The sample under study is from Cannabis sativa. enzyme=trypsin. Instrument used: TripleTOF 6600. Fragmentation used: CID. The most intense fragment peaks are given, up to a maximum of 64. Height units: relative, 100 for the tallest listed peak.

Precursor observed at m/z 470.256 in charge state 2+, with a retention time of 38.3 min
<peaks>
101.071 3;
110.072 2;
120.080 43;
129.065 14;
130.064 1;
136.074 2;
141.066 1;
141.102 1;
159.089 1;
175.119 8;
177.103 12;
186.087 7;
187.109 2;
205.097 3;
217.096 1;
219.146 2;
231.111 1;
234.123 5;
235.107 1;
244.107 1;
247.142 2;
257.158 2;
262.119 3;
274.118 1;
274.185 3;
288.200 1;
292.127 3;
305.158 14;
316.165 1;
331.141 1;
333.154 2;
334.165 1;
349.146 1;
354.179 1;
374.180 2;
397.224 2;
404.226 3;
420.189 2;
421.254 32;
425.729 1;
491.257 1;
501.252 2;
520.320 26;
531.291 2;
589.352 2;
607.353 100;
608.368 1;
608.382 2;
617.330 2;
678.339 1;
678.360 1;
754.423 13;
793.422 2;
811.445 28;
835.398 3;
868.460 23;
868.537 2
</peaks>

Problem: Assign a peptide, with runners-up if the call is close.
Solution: AGGFSVFVR
Certainty: very strong, 99%

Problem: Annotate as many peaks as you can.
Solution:
101.071 a2
120.080 imm. F
129.065 b2
175.119 y1
177.103 int GF-CO
186.087 b3
187.109 int SV
205.097 int GF
217.096 int FS-H2O
235.107 int FS
247.142 int VF
257.158 y2-NH3
262.119 int GGF
274.118 int GFS-H2O
274.185 y2
292.127 int GFS
305.158 a4
333.154 b4
397.224 y7-H2O++
404.226 y3-NH3
420.189 b5
421.254 y3
425.729 y8-H2O++
501.252 b6-H2O
520.320 y4
589.352 y5-H2O
607.353 y5
754.423 y6
793.422 y7-H2O
811.445 y7
868.460 y8